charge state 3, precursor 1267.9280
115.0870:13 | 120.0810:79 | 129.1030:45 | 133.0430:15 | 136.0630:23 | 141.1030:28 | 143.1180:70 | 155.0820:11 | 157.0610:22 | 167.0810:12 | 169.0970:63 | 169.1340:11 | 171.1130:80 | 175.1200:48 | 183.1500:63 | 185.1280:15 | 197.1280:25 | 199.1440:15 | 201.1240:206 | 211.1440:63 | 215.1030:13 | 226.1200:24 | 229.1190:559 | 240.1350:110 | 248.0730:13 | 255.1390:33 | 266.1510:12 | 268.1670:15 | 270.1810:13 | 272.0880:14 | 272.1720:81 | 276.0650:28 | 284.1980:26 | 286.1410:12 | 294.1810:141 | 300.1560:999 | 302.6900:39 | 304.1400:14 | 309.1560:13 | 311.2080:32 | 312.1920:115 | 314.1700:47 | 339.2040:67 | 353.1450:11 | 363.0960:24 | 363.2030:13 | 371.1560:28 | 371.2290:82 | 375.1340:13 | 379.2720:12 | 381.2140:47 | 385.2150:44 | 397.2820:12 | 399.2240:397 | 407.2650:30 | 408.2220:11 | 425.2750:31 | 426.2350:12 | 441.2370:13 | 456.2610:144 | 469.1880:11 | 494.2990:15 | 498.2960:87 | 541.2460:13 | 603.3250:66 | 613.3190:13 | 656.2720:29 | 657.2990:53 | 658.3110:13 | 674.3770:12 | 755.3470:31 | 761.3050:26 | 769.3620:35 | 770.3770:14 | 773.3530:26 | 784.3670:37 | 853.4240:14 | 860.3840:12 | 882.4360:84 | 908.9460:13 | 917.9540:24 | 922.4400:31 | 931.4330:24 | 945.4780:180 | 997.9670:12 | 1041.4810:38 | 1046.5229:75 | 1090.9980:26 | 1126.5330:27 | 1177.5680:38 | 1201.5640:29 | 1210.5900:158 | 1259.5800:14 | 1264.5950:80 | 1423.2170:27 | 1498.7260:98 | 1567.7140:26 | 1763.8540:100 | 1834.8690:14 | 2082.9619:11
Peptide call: DLAVVDC(cam)SPLTLPAAVSC(cam)APVS(ph)PHSMTPSSAFPSPR, 99%
Modifications: carbamidomethylation on C7, carbamidomethylation on C18 and phosphorylation on S22
Monoisotopic mass: 3800.7613 Da
Error: +0.2 ppm
Bonds covered: 18 of 35
Source protein: Cell wall proline rich protein (NCU02637, Q7SDA9)
Location: 771-806
Protein's organism: Neurospora crassa
Precursor neutral mass: 3800.762 Da
What each peak is:
F immonium	120.0810
C(cam) immonium	133.0430
internal PA-CO	141.1030
internal AV-CO	143.1180
internal PA	169.0970
internal PV-CO	169.1340
internal AV	171.1130
y1	175.1200
internal PL-CO	183.1500
internal LA	185.1280
internal PV	197.1280
internal VV	199.1440
a2	201.1240
internal PL	211.1440
internal VD	215.1030
b2	229.1190
internal PAA	240.1350
internal C(cam)S	248.0730
internal APV	268.1670
internal AVV	270.1810
y2	272.1720
internal DC(cam)	276.0650
internal LAV	284.1980
internal TPS	286.1410
internal PLT-H2O	294.1810
b3	300.1560
internal PLT	312.1920
internal VVD	314.1700
internal PAAV	339.2040
internal DC(cam)S	363.0960
a4	371.2290
internal VDC(cam)	375.1340
b4-H2O	381.2140
b4	399.2240
internal PLTL	425.2750
internal PAAVS	426.2350
y4	456.2610
b5	498.2960
y5	603.3250
b6	613.3190
b7-H2O	755.3470
b7	773.3530
y15-H3PO4²⁺	784.3670
b8	860.3840
y17-H3PO4²⁺	882.4360
y18-H3PO4²⁺	917.9540
y17²⁺	931.4330
y9	945.4780
y19-H3PO4²⁺	997.9670
y20-H3PO4²⁺	1041.4810
y10	1046.5229
y21-H3PO4²⁺	1090.9980
y22-H3PO4²⁺	1126.5330
y11	1177.5680
y24-H3PO4²⁺	1210.5900
y24²⁺	1259.5800
y12	1264.5950
y14	1498.7260
y15-H3PO4	1567.7140
y17-H3PO4	1763.8540
y18-H3PO4	1834.8690

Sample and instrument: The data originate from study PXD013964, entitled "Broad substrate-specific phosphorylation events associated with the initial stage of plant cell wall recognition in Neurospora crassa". Sample organism: Neurospora crassa. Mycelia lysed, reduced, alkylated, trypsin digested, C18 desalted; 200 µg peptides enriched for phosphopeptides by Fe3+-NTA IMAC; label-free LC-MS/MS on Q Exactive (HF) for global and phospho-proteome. Recorded for this sample: strain: FGSC 2489; genotype: wild type; medium: Vogel's salts, pre-grown on 2% sucrose; treatment: D-glucose; dose: 2 mM; time: 2 minute; extract: IMAC phosphopeptide enrichment. enzyme=trypsin.